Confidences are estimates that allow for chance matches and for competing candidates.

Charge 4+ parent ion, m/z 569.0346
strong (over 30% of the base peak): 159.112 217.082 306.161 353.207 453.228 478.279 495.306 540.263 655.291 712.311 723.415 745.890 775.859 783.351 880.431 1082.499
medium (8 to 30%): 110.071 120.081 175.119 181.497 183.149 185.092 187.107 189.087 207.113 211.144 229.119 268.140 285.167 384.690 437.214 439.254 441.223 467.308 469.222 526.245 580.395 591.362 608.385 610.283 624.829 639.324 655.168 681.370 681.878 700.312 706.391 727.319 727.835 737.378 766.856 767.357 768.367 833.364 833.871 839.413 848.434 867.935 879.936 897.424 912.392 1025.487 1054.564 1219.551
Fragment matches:
* 110.071 = imm(H)
* 120.081 = imm(F)
* 175.119 = y1
* 183.149 = int. PL-CO
* 185.092 = int. PS
* 211.144 = int. PL
* 229.119 = int. LD
* 268.140 = b2-NH3
* 285.167 = b2
* 306.161 = y2
* 353.207 = b6-H2O(2+)
* 437.214 = int. HGLE
* 439.254 = int. PLLD
* 453.228 = y3
* 467.308 = a4
* 469.222 = int. PSFH
* 478.279 = b4-NH3
* 495.306 = b4
* 526.245 = int. PSFHG
* 540.263 = y4
* 580.395 = a5
* 591.362 = b5-NH3
* 608.385 = b5
* 610.283 = y11(2+)
* 624.829 = b11(2+)
* 639.324 = int. PSFHGL
* 655.291 = y5
* 681.370 = b12(2+)
* 681.878 = b12(2+)+i
* 706.391 = b6-NH3
* 712.311 = y6
* 723.415 = b6
* 727.319 = y13(2+)
* 737.378 = b13-NH3(2+)
* 745.890 = b13(2+)
* 766.856 = y14-H2O(2+)
* 767.357 = y14-NH3(2+)
* 775.859 = y14(2+)
* 783.351 = y7
* 833.364 = y15(2+)
* 833.871 = y15(2+)+i
* 912.392 = y8
* 1025.487 = y9
* 1054.564 = b9
* 1082.499 = y10
* 1219.551 = y11
Likeliest peptide: QRPLLDPSFHGLEAGDSFMR
Certainty: 99%
Could also be: nothing close
Mods: none | Chemical formula: C100H153N29O30S | Calculated mass: 2272.1059 Da | Mass error: +1.5 ppm | Backbone bonds with an ion: 16 of 19 | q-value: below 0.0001 | Neutral mass: 2272.109 Da

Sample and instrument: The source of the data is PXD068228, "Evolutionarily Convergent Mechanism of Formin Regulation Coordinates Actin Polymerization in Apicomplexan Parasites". The sample under study is from Toxoplasma gondii ME49. The sample: strain: ME49; extract: in-gel tryptic digest. Proteins were cut into peptides with trypsin. Data acquired on Orbitrap Eclipse.